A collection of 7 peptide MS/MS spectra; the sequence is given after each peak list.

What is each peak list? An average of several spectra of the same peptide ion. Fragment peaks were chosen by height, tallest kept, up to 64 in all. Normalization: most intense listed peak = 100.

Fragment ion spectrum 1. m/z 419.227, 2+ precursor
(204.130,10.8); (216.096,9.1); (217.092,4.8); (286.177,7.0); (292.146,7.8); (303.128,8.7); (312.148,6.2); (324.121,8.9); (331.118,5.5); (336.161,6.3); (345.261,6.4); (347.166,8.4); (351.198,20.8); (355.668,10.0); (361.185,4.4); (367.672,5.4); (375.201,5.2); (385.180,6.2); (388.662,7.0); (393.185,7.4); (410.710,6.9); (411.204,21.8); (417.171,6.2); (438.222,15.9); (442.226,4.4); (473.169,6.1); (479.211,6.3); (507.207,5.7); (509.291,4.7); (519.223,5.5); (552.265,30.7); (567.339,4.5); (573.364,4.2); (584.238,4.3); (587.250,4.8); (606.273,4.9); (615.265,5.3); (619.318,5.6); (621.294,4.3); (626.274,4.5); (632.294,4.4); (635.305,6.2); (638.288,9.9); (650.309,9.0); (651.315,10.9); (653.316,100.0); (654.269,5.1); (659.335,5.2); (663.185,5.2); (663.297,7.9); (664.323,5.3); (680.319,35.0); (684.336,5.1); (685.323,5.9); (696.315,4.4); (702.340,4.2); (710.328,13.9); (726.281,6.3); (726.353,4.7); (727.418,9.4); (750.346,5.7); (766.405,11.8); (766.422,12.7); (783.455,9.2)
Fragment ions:
m/z 204.130: y2 +GK
m/z 351.198: y3 +F
m/z 438.222: y4 +S
m/z 552.265: y5 +N
m/z 653.316: y6 +T
m/z 766.405: y7 +I
m/z 286.177: b3 +AIT
m/z 635.305: y6-H2O
m/z 375.201: y7-NH3++
m/z 410.710: precursor-NH3++
m/z 303.128: int(TNS)
Leading candidate: AITNSFGK
Confidence: 0.99
Residues whose order the peaks leave open: G7-K8

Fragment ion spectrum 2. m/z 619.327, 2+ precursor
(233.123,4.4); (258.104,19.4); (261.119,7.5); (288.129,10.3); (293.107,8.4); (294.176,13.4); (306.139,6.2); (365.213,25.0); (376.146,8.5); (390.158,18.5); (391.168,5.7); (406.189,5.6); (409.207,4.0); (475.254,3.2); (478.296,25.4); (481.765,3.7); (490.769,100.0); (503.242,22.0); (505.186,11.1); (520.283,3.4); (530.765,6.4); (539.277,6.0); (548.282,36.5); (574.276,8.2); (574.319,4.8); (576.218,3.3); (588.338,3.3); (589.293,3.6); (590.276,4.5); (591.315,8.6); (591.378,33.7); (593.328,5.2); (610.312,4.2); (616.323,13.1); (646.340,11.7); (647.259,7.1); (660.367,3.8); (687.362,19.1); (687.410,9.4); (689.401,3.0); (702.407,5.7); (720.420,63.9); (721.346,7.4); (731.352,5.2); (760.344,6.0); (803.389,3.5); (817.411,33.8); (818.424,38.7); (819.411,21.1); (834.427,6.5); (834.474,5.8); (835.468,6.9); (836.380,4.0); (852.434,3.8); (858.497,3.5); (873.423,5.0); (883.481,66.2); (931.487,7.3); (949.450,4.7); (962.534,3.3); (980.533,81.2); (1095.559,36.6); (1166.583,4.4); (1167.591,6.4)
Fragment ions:
m/z 294.176: y2 +FK
m/z 365.213: y3 +A
m/z 478.296: y4 +I
m/z 591.378: y5 +I
m/z 720.420: y6 +E
m/z 883.481: y7 +Y
m/z 980.533: y8 +P
m/z 490.769: y8++
m/z 1095.559: y9 +D
m/z 548.282: y9++
m/z 258.104: b3 +AAD
m/z 647.259: b6 +PYE
m/z 760.344: b7 +I
m/z 873.423: b8 +I
m/z 702.407: y6-H2O
m/z 481.765: y8-H2O++
m/z 539.277: y9-H2O++
m/z 610.312: precursor-H2O++
m/z 233.123: int(PY-CO)
m/z 261.119: int(PY)
m/z 293.107: int(YE)
m/z 376.146: int(DPY)
m/z 390.158: int(PYE)
m/z 406.189: int(YEI)
m/z 503.242: int(PYEI)
m/z 505.186: int(DPYE)
m/z 616.323: int(PYEII)
m/z 687.362: int(PYEIIA)
m/z 391.168: int(PYE) 13C
Leading candidate: AADPYEIIAFK
Confidence: 0.99
Residues whose order the peaks leave open: F10-K11

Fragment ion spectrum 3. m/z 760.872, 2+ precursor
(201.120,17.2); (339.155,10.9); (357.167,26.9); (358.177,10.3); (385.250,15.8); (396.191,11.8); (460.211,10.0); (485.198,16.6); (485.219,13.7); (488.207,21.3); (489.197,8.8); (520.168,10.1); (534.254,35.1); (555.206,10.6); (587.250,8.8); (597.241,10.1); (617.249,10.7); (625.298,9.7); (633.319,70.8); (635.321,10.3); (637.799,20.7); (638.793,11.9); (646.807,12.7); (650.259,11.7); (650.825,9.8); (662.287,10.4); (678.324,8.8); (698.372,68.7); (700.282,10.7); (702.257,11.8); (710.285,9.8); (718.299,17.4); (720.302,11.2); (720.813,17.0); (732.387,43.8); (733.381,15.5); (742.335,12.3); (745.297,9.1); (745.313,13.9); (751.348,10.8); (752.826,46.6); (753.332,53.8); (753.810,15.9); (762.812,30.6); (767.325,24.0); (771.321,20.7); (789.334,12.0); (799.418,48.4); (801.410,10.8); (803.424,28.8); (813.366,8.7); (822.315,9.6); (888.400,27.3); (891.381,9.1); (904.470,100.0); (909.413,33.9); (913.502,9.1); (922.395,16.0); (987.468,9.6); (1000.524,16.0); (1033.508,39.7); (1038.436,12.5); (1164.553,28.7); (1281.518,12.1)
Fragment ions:
m/z 534.254: y5
m/z 633.319: y6 +V
m/z 732.387: y7 +V
m/z 803.424: y8 +A
m/z 904.470: y9 +T
m/z 1033.508: y10 +E
m/z 1164.553: y11 +M
m/z 646.807: y12++ +Q
m/z 357.167: b3 +DLQ
m/z 488.207: b4 +M
m/z 617.249: b5 +E
m/z 718.299: b6 +T
m/z 789.334: b7 +A
m/z 888.400: b8 +V
m/z 987.468: b9 +V
m/z 460.211: y4-NH3
m/z 637.799: y12-H2O++
m/z 339.155: b3-H2O
m/z 700.282: b6-H2O
m/z 771.321: b7-H2O
m/z 201.120: a2
m/z 358.177: b3 13C
m/z 733.381: y7 13C
Leading candidate: DLQMETAVVGNSTR
Confidence: 0.99
Residues whose order the peaks leave open: D1-L2, G10-R14

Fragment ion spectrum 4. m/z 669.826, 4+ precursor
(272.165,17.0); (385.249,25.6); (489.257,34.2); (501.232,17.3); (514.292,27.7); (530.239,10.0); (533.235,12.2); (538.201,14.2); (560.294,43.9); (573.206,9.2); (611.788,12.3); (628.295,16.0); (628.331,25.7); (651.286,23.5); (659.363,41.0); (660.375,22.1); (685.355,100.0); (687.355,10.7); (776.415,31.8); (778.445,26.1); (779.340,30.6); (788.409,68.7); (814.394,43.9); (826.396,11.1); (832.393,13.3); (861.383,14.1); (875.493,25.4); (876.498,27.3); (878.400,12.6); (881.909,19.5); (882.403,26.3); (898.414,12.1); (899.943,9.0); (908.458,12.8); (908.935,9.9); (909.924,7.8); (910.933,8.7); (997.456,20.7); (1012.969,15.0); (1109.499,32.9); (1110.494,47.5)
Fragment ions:
m/z 272.165: y2 +PR
m/z 385.249: y3 +L
m/z 514.292: y4 +E
m/z 628.331: y5 +N
m/z 685.355: y6 +G
m/z 814.394: y7 +E
m/z 826.396: y16++
m/z 899.943: y17++ +F
m/z 538.201: b5
m/z 651.286: b6 +I
m/z 779.340: b7 +Q
m/z 878.400: b8 +V
m/z 898.414: y8-NH3
m/z 861.383: b8-NH3
Leading candidate: DHPGMIQVFLGHSGGLDTEGNELPR
Confidence: 0.99
Residues whose order the peaks leave open: D1-M5, L10-T18, P24-R25

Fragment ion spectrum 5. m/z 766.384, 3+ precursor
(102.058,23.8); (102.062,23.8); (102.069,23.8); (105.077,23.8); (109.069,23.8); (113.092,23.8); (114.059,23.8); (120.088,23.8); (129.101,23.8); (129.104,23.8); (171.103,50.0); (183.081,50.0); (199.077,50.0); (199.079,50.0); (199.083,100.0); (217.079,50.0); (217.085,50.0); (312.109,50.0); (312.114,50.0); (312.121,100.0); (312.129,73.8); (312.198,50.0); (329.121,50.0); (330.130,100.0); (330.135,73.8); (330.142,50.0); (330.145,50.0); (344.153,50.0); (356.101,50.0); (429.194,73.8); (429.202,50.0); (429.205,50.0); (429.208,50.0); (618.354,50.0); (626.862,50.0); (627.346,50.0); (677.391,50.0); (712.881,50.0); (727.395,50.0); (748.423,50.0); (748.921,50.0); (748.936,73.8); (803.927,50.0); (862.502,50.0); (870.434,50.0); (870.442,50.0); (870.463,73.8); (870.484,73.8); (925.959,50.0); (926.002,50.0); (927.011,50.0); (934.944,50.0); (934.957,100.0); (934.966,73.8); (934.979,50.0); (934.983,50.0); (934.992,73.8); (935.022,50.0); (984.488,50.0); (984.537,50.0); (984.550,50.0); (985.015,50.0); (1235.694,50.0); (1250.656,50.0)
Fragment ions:
m/z 626.862: y12++
m/z 677.391: y13++ +T
m/z 712.881: y14++ +A
m/z 748.423: y15++ +A
m/z 870.463: y17++ +DE
m/z 934.979: y18++ +E
m/z 984.488: y19++ +V
m/z 114.059: b1 +[Acetyl]-A
m/z 330.130: b3 +SE
m/z 429.202: b4 +V
m/z 727.395: y7-NH3
m/z 1235.694: y12-NH3
m/z 618.354: y12-NH3++
m/z 803.927: y16-H2O++
m/z 925.959: y18-H2O++
m/z 183.081: b2-H2O
m/z 312.121: b3-H2O
m/z 312.198: int(TPL)
m/z 102.058: E immonium
m/z 748.921: y15++ 13C
m/z 748.936: y15++ 13C
Leading candidate: [Acetyl]-ASEVEDEAATPLLANGAADVRR
Confidence: 0.90
Residues whose order the peaks leave open: S2-E3, D6-E7, P11-R22

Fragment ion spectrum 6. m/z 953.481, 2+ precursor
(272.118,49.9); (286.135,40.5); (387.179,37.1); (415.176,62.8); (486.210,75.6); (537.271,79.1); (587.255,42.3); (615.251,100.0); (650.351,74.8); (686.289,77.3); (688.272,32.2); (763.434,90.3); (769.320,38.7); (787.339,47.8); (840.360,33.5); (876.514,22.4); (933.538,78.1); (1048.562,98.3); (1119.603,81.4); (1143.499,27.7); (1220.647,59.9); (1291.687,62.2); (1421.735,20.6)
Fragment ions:
m/z 537.271: y4
m/z 650.351: y5 +L
m/z 763.434: y6 +L
m/z 876.514: y7 +L
m/z 933.538: y8 +G
m/z 1048.562: y9 +D
m/z 1119.603: y10 +A
m/z 1220.647: y11 +T
m/z 1291.687: y12 +A
m/z 286.135: b3 +DVA
m/z 415.176: b4 +E
m/z 486.210: b5 +A
m/z 615.251: b6 +E
m/z 686.289: b7 +A
m/z 787.339: b8 +T
m/z 1143.499: b12
m/z 769.320: b8-H2O
m/z 840.360: b9-H2O
m/z 387.179: a4
m/z 587.255: a6
m/z 272.118: int(AEA)
Leading candidate: DVAEAEATADGLLLNTFR
Confidence: 0.99
Residues whose order the peaks leave open: D1-A3, N15-R18

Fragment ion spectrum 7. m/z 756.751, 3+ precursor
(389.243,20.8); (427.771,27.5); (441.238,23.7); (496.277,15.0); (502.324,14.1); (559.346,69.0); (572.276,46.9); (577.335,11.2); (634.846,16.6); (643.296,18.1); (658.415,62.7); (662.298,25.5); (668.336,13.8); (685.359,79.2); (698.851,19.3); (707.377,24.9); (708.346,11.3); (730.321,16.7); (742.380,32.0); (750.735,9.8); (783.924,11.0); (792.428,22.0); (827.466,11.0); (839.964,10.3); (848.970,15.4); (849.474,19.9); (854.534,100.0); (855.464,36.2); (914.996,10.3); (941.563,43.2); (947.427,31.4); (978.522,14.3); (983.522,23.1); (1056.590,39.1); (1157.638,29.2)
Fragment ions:
m/z 389.243: y3 +ITR
m/z 502.324: y4 +I
m/z 559.346: y5 +G
m/z 658.415: y6 +V
m/z 854.534: y8 +PV
m/z 427.771: y8++
m/z 941.563: y9 +S
m/z 1056.590: y10 +D
m/z 1157.638: y11 +T
m/z 707.377: y13++ +QQ
m/z 792.428: y15++ +GL
m/z 848.970: y16++ +L
m/z 978.522: y18++ +QM
m/z 441.238: b4
m/z 572.276: b5 +M
m/z 685.359: b6 +L
m/z 742.380: b7 +G
m/z 855.464: b8 +L
m/z 983.522: b9 +Q
m/z 839.964: y16-H2O++
m/z 668.336: b6-NH3
m/z 827.466: a8
m/z 750.735: precursor-H2O+++
m/z 849.474: y16++ 13C
Leading candidate: ALQQMLGLQQTDSPVVGIITR
Confidence: 0.99
Residues whose order the peaks leave open: A1-Q3, P14-V15, I19-R21

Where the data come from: The biological material was derived from Zea mays. The spectra were recorded with CID fragmentation.